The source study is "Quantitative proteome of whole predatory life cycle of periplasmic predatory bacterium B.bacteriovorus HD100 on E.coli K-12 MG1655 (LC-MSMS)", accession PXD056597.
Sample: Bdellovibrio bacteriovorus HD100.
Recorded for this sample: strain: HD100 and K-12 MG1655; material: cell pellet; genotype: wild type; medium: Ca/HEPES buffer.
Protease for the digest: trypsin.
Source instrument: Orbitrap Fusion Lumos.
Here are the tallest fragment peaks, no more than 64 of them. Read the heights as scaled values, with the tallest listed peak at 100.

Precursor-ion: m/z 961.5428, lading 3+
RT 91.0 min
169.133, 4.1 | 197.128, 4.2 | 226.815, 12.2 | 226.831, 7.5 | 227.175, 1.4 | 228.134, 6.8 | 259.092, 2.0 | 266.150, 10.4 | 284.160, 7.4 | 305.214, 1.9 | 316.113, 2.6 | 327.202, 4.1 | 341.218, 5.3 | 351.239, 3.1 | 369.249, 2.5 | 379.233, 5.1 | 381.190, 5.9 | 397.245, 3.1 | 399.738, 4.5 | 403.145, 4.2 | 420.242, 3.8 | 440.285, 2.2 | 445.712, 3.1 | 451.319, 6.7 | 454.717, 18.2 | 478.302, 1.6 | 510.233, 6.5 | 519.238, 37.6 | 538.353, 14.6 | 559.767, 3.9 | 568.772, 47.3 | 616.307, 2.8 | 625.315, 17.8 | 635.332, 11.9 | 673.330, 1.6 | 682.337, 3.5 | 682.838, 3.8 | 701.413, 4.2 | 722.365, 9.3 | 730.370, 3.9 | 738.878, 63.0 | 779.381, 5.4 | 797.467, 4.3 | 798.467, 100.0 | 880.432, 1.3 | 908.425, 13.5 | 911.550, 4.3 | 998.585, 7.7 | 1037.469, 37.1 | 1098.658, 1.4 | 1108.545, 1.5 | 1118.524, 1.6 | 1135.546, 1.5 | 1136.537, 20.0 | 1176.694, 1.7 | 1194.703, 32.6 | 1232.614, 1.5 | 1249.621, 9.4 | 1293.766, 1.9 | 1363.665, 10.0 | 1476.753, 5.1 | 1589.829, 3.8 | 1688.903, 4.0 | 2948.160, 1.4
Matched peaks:
* 169.13 = VP-CO internal
* 197.13 = VP internal
* 227.18 = LL internal
* 228.13 = LN internal
* 259.09 = EE internal
* 266.15 = PVS-H2O internal
* 284.16 = PVS internal
* 305.21 = cleaved tag
* 316.11 = GEE internal
* 327.20 = VLN internal
* 341.22 = LNL internal
* 397.25 = PVSI internal
* 399.74 = y4++
* 403.15 = SGEE internal
* 420.24 = b1
* 440.29 = VLNL internal
* 451.32 = y1
* 538.35 = y2
* 635.33 = b3
* 701.41 = y3
* 722.37 = b4
* 779.38 = b5
* 798.47 = y4
* 880.43 = a6
* 908.43 = b6
* 911.55 = y5
* 998.59 = y6
* 1037.47 = b7
* 1108.55 = a8
* 1118.52 = b8-H2O
* 1136.54 = b8
* 1176.69 = y8-H2O
* 1194.70 = y8
* 1249.62 = b9
* 1293.77 = y9
* 1363.67 = b10
* 1476.75 = b11
* 1589.83 = b12
* 1688.90 = b13
Ranked matches: {"(tmtpro)-DSQSGEEVLNLLVPVSIPYSK(tmtpro)": 0.99}
Modifications: a TMTpro tag on the N-terminus and a TMTpro tag on K21; Theoretical neutral mass: 2881.5934 Da; Intensity explained: 59%; Backbone bonds with an ion: 18 of 20; Precursor neutral mass: 2881.607 Da